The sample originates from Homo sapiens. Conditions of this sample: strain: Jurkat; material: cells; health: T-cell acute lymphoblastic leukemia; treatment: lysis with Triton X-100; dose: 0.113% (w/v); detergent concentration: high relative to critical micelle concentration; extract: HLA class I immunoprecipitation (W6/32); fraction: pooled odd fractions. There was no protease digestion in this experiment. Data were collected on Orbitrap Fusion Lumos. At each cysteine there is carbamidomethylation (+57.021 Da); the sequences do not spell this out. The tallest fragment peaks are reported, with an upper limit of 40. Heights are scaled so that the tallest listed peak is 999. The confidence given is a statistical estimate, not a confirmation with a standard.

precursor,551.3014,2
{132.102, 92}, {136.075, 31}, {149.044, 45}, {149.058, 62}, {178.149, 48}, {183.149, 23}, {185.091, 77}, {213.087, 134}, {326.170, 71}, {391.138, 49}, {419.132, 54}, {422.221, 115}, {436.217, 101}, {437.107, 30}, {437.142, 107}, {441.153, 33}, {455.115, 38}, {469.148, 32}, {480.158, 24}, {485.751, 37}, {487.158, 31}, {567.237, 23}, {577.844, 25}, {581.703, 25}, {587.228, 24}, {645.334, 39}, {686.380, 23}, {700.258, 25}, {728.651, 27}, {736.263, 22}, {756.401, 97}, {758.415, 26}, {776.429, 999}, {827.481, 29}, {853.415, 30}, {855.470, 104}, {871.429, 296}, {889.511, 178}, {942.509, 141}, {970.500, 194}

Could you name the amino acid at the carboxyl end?
L/I, leucine or isoleucine.

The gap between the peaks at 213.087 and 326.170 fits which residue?
The match is leucine or isoleucine (L/I): gap 113.083, residue mass 113.084.

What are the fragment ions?
776.429  y6
871.429  b7
970.500  b8
889.511  y7
942.509  a8
213.087  b2
436.217  b7 2+
756.401  internal PLPREY
132.102  y1
185.091  a2
326.170  b3
645.334  internal PREYV
485.751  b8 2+
136.075  Y immonium
853.415  b7-H2O
758.415  y6-H2O

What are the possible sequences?
- DPLPREYVL, firm

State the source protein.
Ubiquitin-associated and SH3 domain-containing protein B (UBASH3B, Q8TF42), residues 84 to 92.

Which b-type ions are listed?
b2, b3, b7 and b8.

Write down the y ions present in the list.
y1, y6 and y7.